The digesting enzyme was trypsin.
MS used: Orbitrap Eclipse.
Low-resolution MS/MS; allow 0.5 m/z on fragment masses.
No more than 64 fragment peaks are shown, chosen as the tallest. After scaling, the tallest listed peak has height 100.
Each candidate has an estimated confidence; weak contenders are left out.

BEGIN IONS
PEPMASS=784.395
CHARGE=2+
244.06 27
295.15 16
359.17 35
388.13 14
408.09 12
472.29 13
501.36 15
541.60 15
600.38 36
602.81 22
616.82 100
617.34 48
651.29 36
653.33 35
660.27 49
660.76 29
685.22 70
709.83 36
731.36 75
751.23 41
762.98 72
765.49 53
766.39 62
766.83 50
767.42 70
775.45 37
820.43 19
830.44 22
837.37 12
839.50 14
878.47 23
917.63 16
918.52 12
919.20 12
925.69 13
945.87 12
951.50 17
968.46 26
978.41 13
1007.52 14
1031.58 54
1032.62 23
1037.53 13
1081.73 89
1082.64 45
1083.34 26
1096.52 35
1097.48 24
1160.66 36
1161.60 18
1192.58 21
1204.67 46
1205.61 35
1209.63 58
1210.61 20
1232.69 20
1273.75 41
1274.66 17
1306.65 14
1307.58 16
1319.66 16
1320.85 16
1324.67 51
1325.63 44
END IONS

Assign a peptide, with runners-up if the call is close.
FFLENSVMQIDPK
Chance of being right: 99%
Not ruled out: none found

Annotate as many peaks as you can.
244.06 y2; 359.17 y3; 472.29 y4; 600.38 y5; 731.36 y6; 830.44 y7; 917.63 y8; 1031.58 y9; 1160.66 y10; 1273.75 y11; 295.15 b2; 651.29 b5; 837.37 b7; 968.46 b8; 1096.52 b9; 1209.63 b10; 1324.67 b11; 820.43 b7-NH3; 951.50 b8-NH3; 1192.58 b10-NH3; 1306.65 b11-H2O; 1307.58 b11-NH3; 775.45 precursor-H2O 2+; 918.52 y8 isotope; 1032.62 y9 isotope; 1097.48 b9 isotope; 1161.60 y10 isotope; 1210.61 b10 isotope; 1274.66 y11 isotope; 1325.63 b11 isotope

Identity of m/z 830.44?
The ion observed at m/z 830.44 is y7. It represents the last 7 residues (VMQIDPK), charge 1+.

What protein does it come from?
Cyclin CCL1 (CCL1, P37366), residues 148 to 160.